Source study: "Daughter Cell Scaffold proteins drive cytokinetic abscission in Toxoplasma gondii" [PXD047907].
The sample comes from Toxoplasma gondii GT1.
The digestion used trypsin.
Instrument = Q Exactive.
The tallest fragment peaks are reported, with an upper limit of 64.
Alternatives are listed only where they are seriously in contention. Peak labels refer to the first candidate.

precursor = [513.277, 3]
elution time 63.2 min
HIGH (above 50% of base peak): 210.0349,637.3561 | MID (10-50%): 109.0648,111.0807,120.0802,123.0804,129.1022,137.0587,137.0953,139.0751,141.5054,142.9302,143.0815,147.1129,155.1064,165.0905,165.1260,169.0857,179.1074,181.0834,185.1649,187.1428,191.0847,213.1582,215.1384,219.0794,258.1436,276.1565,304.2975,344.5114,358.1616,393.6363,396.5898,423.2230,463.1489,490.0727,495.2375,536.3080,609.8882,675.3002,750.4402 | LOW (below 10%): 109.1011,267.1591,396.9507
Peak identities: imm. F (120.0802), y1-18 (129.1022), y1 (147.1129), a2 (185.1649), b2 (213.1582), y2-18 (258.1436), y2 (276.1565), int. EDL (358.1616), y3 (423.2230), int. SMED (463.1489), y4 (536.3080), y5 (637.3561), b6 (675.3002), y6 (750.4402)
Top candidate: VLSMEDLLTLFEK
Est. probability: 99%
Modified residues: none
Chemical formula: C70H116N14O22S
Intensity explained: 37%
Backbone bonds with an ion: 8 of 12
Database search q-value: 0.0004
Source protein: threonine--tRNA ligase (TGGT1_300260, A0A125YPX4)
Taxon: Toxoplasma gondii
Observed mass: 1536.809 Da
Order taken from the database: V1-L2, S3-D6